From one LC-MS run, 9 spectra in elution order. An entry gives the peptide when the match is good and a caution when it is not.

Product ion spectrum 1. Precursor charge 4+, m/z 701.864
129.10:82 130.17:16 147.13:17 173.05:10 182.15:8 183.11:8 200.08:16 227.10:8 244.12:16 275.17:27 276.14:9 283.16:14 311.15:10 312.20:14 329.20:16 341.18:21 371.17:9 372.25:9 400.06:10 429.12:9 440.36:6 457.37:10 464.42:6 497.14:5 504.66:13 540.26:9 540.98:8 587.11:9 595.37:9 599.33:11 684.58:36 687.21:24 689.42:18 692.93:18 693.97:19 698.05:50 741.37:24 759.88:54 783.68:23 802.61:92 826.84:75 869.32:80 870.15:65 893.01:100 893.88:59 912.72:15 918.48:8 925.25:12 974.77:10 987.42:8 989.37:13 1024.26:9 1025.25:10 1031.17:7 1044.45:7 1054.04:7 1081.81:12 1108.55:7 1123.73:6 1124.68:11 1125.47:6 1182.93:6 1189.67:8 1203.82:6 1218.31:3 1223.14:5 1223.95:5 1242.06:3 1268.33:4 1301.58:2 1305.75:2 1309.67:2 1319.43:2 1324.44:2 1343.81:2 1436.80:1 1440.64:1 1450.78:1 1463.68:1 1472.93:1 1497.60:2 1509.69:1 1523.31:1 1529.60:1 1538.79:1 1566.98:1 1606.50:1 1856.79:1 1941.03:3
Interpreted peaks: 147.13 (y1), 599.33 (y5), 464.42 (y9(2+)), 244.12 (b2), 129.10 (y1-H2O), 227.10 (b2-NH3), 1108.55 (b10-NH3), 1044.45 (b20-H2O(2+)), 329.20 (a3), 684.58 (b6 or b13(2+)), 783.68 (y22(3+) or b7)
Candidate: QDLVMPVVRSEGGEDYTGATVIEPLK isolated at M+1
Est. probability: 95%
Close rivals: -
Bond coverage: 4 of 25

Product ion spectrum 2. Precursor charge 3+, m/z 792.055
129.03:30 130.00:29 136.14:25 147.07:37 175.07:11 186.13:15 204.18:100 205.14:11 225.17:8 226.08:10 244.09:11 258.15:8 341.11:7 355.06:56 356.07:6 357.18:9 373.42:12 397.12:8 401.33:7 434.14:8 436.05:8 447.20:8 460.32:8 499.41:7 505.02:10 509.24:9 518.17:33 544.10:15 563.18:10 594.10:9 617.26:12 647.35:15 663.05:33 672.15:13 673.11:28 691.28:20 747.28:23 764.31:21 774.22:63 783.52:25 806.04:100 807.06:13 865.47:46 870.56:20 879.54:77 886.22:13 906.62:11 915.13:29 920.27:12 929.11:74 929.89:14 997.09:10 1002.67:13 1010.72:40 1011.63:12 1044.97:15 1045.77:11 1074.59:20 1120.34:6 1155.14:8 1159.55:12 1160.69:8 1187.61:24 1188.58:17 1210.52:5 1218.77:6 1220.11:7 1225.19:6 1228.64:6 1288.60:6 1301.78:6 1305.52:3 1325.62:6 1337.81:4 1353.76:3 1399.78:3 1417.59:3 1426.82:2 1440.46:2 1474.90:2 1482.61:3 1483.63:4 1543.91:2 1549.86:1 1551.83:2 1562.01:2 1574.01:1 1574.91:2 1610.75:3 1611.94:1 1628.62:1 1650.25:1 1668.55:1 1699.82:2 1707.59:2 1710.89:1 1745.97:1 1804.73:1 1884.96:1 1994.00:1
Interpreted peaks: no ion series assigned
Candidate: unidentified

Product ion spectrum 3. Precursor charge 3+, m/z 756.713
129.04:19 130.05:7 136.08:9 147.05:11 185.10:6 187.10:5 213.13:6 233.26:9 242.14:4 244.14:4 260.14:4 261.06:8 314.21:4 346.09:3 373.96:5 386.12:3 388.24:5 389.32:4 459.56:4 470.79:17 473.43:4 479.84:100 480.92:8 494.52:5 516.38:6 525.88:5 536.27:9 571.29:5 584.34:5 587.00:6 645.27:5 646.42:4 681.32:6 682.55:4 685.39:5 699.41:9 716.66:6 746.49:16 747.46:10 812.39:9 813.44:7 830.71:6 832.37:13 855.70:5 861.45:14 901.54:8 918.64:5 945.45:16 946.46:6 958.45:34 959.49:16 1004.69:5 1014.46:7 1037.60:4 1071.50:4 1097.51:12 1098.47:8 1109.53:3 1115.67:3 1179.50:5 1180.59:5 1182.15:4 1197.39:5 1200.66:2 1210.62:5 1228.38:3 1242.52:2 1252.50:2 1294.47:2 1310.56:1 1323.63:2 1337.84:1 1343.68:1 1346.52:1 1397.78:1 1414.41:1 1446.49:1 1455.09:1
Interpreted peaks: 147.05 (y1), 260.14 (y2), 388.24 (y3), 516.38 (y4), 645.27 (y5), 746.49 (y6), 861.45 (y7), 958.45 (y8), 1071.50 (y9), 536.27 (y9(2+)), 587.00 (y10(2+)), 1323.63 (y11), 1004.69 (y17(2+)), 261.06 (b2), 832.37 (b7), 945.45 (b8), 1197.39 (b10), 1310.56 (b11), 129.04 (y1-H2O), 242.14 (y2-H2O), 699.41 (b6-H2O), 1179.50 (b10-H2O), 233.26 (a2), 479.84 (y12(3+) or y8(2+)), 812.39 (b14(2+) or y14(2+)), 946.46 (b8 13C), 959.49 (y8 13C)
Candidate: LFTFHADIC[Trioxidation]TLPDTEKQIK
Est. probability: 90%
Close rivals: -
Bond coverage: 13 of 18; Source protein: Albumin (ALB, P02769)

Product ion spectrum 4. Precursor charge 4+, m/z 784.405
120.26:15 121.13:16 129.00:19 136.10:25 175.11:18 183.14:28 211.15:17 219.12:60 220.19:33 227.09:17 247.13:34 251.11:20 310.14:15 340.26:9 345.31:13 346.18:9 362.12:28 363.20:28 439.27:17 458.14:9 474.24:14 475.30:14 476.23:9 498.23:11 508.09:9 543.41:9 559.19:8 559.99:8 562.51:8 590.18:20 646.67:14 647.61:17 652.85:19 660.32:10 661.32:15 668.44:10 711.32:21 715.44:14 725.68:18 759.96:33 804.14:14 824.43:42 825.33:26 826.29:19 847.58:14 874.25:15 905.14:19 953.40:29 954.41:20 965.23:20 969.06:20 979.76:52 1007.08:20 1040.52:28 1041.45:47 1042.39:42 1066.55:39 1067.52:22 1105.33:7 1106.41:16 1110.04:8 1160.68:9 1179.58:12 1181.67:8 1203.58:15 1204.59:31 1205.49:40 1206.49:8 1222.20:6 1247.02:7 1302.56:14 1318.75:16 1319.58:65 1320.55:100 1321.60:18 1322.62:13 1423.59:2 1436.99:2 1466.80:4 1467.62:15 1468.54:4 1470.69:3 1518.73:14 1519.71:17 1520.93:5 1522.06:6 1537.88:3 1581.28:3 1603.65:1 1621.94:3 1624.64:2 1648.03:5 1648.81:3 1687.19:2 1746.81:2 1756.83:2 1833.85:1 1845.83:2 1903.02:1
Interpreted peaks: 175.11 (y1), 668.44 (y5), 1066.55 (y9), 1179.58 (y10), 590.18 (y10(2+)), 646.67 (y11(2+)), 711.32 (y12(2+)), 1518.73 (y13), 759.96 (y13(2+)), 824.43 (y14(2+)), 1746.81 (y15), 874.25 (y15(2+)), 965.23 (b9), 1302.56 (b24(2+)), 969.06 (b18-H2O(2+) or y8), 1067.52 (y9 13C), 1519.71 (y13 13C)
Candidate: YASICQQNGIVPIVEPEILPDGEHDLKR isolated at M+1
Est. probability: 75%
Close rivals: YASICQQN[Deamidated]GIVPIVEPEILPDGEHDLKR (confidence 10%)
A deamidated peptide is hard to tell from a heavier isotope of the unmodified one.

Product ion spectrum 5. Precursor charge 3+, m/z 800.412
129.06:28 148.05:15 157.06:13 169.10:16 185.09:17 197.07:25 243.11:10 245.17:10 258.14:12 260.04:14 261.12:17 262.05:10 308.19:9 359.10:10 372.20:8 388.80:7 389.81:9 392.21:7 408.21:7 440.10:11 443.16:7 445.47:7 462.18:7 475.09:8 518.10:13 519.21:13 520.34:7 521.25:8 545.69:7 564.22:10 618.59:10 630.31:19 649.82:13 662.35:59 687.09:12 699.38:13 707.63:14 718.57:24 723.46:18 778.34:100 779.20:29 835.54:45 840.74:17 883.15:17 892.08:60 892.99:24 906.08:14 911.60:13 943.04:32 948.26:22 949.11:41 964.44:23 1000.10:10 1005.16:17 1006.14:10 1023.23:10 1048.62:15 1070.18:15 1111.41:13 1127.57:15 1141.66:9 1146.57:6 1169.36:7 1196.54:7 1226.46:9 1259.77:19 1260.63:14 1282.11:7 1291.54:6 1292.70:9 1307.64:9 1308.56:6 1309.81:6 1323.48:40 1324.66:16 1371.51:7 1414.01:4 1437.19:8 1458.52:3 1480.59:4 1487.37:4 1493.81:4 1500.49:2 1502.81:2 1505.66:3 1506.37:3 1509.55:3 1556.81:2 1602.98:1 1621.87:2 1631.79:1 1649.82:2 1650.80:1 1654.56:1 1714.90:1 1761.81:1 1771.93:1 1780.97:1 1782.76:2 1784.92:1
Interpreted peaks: no ion series assigned
Candidate: unidentified

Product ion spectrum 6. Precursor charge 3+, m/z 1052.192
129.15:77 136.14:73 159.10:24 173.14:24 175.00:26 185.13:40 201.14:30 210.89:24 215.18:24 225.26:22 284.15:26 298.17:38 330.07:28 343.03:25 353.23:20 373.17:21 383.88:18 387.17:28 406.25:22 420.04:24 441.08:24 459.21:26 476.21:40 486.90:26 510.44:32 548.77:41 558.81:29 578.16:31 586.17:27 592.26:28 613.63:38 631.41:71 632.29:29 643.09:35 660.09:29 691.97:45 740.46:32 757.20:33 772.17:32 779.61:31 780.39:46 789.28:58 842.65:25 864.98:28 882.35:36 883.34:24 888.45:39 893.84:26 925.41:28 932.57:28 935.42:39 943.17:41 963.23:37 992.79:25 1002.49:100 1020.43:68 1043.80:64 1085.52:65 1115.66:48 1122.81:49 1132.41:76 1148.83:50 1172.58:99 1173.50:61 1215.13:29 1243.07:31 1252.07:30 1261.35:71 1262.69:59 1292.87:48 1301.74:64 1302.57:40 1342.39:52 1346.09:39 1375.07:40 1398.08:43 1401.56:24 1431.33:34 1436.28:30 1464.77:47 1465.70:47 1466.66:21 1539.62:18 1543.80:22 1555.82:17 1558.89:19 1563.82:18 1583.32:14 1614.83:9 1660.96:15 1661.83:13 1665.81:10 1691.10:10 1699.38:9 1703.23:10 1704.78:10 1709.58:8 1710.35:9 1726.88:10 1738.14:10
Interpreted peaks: 175.00 (y1), 476.21 (y4), 740.46 (y6), 1002.49 (y8), 1115.66 (y9), 1172.58 (y10), 1301.74 (y11), 1464.77 (y12), 932.57 (b9), 510.44 (b10(2+)), 1132.41 (b11), 631.41 (b12(2+)), 1020.43 (b19(2+)), 459.21 (y4-NH3), 353.23 (b3-H2O), 129.15 (a1), 136.14 (Y immonium), 1173.50 (y10 13C), 1302.57 (y11 13C), 1465.70 (y12 13C)
Candidate: RTLSSSTQASIEIDSLYEGIDFYTSITR isolated at M+1
Est. probability: 85%
Close rivals: RTLSSSTQASIEIDSLYEGIDFYTSLTR isolated at M+1 (confidence 15%)
Mass alone cannot separate the I and L versions.
Bond coverage: 12 of 27

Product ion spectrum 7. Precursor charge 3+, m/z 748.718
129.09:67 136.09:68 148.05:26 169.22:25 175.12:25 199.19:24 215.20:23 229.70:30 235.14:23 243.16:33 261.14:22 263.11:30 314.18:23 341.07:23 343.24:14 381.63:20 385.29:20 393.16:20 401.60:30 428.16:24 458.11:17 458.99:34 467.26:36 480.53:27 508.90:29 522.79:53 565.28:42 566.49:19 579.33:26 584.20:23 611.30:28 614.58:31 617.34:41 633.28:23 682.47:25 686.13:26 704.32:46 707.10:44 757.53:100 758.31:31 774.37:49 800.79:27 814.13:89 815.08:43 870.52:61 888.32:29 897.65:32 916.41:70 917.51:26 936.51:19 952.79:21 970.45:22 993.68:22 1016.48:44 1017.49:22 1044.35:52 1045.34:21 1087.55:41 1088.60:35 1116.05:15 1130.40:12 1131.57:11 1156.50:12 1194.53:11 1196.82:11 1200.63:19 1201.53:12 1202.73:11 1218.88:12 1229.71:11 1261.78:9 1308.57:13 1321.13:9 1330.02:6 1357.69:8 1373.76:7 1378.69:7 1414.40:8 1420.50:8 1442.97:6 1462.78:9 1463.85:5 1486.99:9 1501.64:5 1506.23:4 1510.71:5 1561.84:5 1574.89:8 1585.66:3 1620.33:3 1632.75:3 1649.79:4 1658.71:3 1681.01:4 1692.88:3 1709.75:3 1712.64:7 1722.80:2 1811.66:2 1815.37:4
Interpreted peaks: 393.16 (y3), 611.30 (y5), 774.37 (y6), 1016.48 (y8), 508.90 (y8(2+)), 1087.55 (y9), 1200.63 (y10), 814.13 (y14(2+)), 952.79 (y16(2+)), 341.07 (b3), 617.34 (b5), 704.32 (b6), 916.41 (b8), 458.99 (b8(2+)), 1044.35 (b9), 522.79 (b9(2+)), 579.33 (b10(2+)), 614.58 (b11(2+)), 1357.69 (b12), 129.09 (y1-H2O), 1722.80 (y15-H2O), 136.09 (Y immonium), 917.51 (b8 13C), 1017.49 (y8 13C), 1045.34 (b9 13C), 1088.60 (y9 13C), 1201.53 (y10 13C)
Candidate: PSRYISPDQLAELYMSFVK
Est. probability: 99%
Close rivals: -
Bond coverage: 11 of 18; Source protein: phosphopyruvate hydratase (eno1.L, Q8AVT0)

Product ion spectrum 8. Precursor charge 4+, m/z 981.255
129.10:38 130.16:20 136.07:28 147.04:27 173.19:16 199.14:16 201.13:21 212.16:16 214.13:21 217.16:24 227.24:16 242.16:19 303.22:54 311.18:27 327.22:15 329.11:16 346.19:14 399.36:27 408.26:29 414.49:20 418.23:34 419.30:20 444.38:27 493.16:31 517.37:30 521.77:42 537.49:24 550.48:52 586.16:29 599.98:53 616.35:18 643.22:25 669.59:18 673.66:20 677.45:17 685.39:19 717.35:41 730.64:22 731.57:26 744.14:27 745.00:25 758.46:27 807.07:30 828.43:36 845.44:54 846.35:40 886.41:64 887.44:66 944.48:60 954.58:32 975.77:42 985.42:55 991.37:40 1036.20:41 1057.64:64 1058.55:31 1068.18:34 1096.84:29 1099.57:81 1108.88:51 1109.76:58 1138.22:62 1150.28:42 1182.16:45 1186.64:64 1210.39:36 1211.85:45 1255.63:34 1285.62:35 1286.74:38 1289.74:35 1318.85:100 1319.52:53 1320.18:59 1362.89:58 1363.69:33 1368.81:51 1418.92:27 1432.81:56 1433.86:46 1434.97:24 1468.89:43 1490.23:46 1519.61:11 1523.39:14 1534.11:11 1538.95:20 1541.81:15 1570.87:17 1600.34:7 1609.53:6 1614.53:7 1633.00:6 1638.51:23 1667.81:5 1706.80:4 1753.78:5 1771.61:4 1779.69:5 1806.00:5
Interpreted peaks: 147.04 (y1), 303.22 (y3), 418.23 (y4), 517.37 (y5), 616.35 (y6), 717.35 (y7), 845.44 (y8), 944.48 (y9), 1057.64 (y10), 1186.64 (y11), 1285.62 (y12), 1138.22 (y21(2+)), 1468.89 (y28(2+)), 1036.20 (y30(3+)), 1255.63 (y38(3+)), 214.13 (b2), 643.22 (b7), 408.26 (b9(2+)), 886.41 (b10), 985.42 (b11), 493.16 (b11(2+)), 521.77 (b12(2+)), 1099.57 (b13), 550.48 (b13(2+)), 599.98 (b14(2+)), 673.66 (b15(2+)), 1108.88 (b23(2+)), 758.46 (b24(3+)), 1210.39 (b25(2+)), 1318.85 (b27(2+)), 1432.81 (b29(2+)), 1538.95 (b31(2+)), 1541.81 (b17-H2O), 129.10 (a1 or y1-H2O), 1058.55 (y10 13C)
Candidate: RGTGGVDTAAVGGVFDVSNADRLGFSEVELVQTVVDGVK isolated at M+1
Est. probability: 85%
Close rivals: something else (confidence 15%)
Bond coverage: 25 of 38

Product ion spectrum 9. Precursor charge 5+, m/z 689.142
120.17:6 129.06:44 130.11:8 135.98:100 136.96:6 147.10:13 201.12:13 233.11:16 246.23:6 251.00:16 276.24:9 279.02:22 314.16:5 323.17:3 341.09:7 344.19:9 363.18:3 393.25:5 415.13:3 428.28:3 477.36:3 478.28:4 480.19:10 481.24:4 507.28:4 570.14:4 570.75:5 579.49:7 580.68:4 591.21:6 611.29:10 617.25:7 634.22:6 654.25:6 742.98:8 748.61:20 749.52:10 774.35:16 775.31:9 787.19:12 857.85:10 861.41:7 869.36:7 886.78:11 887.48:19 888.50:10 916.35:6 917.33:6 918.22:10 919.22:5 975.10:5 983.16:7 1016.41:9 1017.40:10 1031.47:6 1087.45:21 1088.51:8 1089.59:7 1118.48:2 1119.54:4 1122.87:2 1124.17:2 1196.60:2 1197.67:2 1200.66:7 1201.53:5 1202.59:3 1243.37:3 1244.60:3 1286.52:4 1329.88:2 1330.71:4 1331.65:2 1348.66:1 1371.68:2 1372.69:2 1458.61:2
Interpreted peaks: 147.10 (y1), 246.23 (y2), 393.25 (y3), 480.19 (y4), 611.29 (y5), 774.35 (y6), 887.48 (y7), 1016.41 (y8), 1087.45 (y9), 1200.66 (y10), 787.19 (y20(3+)), 857.85 (y22(3+)), 886.78 (y23(3+)), 279.02 (b2), 507.28 (b4), 654.25 (b5), 1196.60 (b10), 129.06 (y1-H2O), 251.00 (a2), 742.98 (y19-H2O(3+) or y19-NH3(3+)), 120.17 (F immonium), 135.98 (Y immonium), 481.24 (y4 13C), 775.31 (y6 13C), 888.50 (y7 13C), 1088.51 (y9 13C), 1201.53 (y10 13C)
Candidate: YDLDFKSPDDPSRYISPDQLAELYMSFVK isolated at M+2
Est. probability: 85%
Close rivals: something else (confidence 15%)
Bond coverage: 17 of 28; Source protein: phosphopyruvate hydratase (eno1.L, Q8AVT0)

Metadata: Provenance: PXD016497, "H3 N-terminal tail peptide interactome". Species sampled: Xenopus laevis. The study asks why the histone variant H3.3, and in particular its serine 31, is required for Xenopus gastrulation. Biotinylated H3.3 N-terminal tail peptides (wild type, S31A, phospho-mimic S31D) were used as baits in pull-downs from interphase or mitotic Xenopus egg extracts to identify proteins attracted or repelled by the S31 change. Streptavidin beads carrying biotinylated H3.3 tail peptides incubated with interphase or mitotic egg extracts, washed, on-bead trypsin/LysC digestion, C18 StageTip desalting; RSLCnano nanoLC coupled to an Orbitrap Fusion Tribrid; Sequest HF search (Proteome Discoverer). The sample: material: egg extract; extract: biotinylated H3.3 N-terminal tail peptide pull-down, streptavidin beads. The sample was digested using trypsin. The fragments were produced by HCD. Fragment masses are of low resolution, good to about 0.5 m/z.